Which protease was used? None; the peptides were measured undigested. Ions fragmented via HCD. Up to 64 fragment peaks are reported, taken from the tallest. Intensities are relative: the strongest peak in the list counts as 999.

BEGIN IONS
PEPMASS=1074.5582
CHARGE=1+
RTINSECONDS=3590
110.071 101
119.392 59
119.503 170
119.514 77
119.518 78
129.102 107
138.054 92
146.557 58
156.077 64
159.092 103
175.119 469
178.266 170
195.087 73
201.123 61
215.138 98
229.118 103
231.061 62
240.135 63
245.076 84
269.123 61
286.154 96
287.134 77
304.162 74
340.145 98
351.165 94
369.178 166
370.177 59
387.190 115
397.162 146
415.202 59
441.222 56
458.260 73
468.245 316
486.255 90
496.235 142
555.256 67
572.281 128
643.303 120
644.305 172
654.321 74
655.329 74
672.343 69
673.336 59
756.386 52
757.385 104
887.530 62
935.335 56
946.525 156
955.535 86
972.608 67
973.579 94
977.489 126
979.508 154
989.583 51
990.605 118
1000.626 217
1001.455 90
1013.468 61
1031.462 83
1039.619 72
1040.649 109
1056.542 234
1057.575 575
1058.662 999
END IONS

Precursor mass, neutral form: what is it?
Subtract 1.00728 from the m/z and multiply the result by 1: 1073.551 Da.

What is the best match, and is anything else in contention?
EVASVWVER (confident)

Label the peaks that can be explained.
{"175.119": "y1", "468.245": "b5-H2O", "1056.542": "prec-H2O", "369.178": "b4-H2O", "572.281": "y4-NH3", "387.190": "b4", "229.118": "b2", "159.092": "imm(W)", "486.255": "b5", "304.162": "y2", "654.321": "b6-H2O", "458.260": "a5", "672.343": "b6", "201.123": "a2"}

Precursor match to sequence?
We calculate m/z 1074.5578, so the error is +0.3 ppm.

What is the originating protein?
Protein SAAL1 (SAAL1, Q96ER3), residues 168 to 176.

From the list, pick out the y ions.
y1 and y2.